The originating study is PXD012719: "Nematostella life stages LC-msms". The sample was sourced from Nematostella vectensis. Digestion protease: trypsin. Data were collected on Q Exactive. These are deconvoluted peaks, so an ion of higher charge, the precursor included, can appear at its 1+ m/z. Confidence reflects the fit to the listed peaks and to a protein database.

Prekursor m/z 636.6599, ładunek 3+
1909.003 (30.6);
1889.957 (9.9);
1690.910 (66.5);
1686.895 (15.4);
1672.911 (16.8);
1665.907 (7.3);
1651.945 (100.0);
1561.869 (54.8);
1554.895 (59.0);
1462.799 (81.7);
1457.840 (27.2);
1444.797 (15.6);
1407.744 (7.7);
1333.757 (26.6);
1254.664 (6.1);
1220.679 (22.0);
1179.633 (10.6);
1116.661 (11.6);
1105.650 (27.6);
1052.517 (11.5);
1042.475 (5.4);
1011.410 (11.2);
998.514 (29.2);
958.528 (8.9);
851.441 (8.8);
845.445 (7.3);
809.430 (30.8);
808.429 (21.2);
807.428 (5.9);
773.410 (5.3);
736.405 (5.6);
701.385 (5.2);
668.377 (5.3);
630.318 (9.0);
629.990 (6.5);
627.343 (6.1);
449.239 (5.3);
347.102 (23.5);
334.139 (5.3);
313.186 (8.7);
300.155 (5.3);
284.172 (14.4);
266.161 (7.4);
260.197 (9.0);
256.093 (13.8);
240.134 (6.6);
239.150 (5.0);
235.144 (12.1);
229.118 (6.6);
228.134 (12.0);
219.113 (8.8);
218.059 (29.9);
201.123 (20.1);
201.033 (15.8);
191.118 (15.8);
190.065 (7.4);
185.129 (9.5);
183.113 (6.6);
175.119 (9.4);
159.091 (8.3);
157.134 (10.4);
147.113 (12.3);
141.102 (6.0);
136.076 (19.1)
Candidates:
1) GC(+57.02)EVEIDGLDRPAIVHK - high, 99%
Modifications: carbamidomethylation on C2
Mass error: +0.4 ppm
Matched intensity: 37%
Cleavages seen: 8 of 16
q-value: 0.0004
Protein match: 10-formyltetrahydrofolate dehydrogenase (NEMVEDRAFT_v1g200699, A7RQR3)
Position in protein: 262-278
Species: Nematostella vectensis
Precursor neutral mass: 1906.958 Da
Peak identities:
- y1, 147.113
- a2, 190.065
- b2, 218.059
- y2-H2O, 266.161
- y2, 284.172
- b3, 347.102
- y10, 1105.650
- y11, 1220.679
- y12, 1333.757
- y13-H2O, 1444.797
- y13, 1462.799
- y14, 1561.869
- y15-H2O, 1672.911
- y15, 1690.910